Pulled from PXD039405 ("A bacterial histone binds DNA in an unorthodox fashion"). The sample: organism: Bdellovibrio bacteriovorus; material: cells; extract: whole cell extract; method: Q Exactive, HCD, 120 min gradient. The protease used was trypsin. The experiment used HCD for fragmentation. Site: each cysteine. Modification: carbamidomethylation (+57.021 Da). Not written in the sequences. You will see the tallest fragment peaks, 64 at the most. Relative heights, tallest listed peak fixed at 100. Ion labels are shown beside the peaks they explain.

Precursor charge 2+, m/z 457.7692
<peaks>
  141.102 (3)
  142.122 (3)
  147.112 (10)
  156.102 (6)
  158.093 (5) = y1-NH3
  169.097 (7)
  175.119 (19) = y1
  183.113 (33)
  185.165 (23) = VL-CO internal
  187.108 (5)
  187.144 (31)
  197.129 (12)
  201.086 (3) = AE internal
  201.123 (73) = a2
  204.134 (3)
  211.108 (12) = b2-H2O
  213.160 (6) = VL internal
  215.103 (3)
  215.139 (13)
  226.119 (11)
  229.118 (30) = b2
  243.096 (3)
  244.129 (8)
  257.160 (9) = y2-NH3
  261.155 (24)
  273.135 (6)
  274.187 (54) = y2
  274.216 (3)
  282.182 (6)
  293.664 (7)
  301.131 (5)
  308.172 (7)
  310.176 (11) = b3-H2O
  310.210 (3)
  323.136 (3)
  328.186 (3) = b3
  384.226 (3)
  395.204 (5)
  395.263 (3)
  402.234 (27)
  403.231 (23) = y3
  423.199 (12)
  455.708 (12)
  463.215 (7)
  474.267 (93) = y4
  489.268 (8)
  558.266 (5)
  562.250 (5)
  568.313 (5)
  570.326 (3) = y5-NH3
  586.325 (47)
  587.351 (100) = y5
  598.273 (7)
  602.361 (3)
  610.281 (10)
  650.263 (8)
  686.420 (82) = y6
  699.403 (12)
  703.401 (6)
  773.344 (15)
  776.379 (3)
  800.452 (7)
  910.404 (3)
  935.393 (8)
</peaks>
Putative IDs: {"EVVLAEVR": "99%"}
Error: +0.6 ppm
Share of listed intensity explained: 56%
Protein: DUF4442 domain-containing protein (B9G79_01615, A0A1Z3N4M0)
Location: 163-170
Measured neutral mass: 913.524 Da
Order taken from the database: E1-V2